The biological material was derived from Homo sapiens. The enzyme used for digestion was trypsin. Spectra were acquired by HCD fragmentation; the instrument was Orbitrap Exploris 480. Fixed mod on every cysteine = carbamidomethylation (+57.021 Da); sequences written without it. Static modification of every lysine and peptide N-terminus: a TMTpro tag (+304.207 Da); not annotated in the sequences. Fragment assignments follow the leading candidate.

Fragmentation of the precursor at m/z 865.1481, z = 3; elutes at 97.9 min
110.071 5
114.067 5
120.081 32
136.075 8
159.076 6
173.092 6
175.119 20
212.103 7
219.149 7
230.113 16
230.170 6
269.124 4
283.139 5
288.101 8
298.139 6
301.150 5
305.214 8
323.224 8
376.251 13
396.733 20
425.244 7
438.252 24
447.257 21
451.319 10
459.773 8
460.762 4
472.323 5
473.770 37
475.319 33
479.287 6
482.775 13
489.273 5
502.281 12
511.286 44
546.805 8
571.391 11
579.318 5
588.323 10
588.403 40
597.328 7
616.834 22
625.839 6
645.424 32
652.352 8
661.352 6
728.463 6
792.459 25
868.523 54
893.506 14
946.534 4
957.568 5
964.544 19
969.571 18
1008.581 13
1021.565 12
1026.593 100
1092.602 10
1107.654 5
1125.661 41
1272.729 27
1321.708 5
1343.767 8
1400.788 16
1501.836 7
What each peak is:
175.119,y1 +R
472.323,y4 +ALI
571.391,y5 +V
868.523,y8 +PAE
969.571,y9 +T
1026.593,y10 +G
1125.661,y11 +V
1272.729,y12 +F
1343.767,y13 +A
1400.788,y14 +G
1501.836,y15 +T
376.251,b1 +A
475.319,b2 +V
588.403,b3 +I
645.424,b4 +G
792.459,b5 +M(ox)
893.506,b6 +T
964.544,b7 +A
1021.565,b8 +G
1092.602,b9 +A
1321.708,b12 +TGA
1008.581,y10-H2O
1107.654,y11-H2O
728.463,b5-CH4SO
946.534,b7-H2O
957.568,b8-CH4SO
159.076,internal-TG
173.092,internal-TA
212.103,internal-TAG-H2O
230.113,internal-TAG
298.139,internal-PAE
301.150,internal-TAGA
120.081,imm. F
305.214,tag ion
Best candidate: AVIGM(ox)TAGATGAFVGTPAEVALIR (99%)
Precursor mass error: -1.7 ppm | Bond coverage: 19 of 23 | Source protein: Mitochondrial 2-oxoglutarate/malate carrier protein (SLC25A11, Q02978) | Protein's organism: Homo sapiens | Precursor neutral mass: 2592.422 Da | Order taken from the database: P17-E19, A21-I23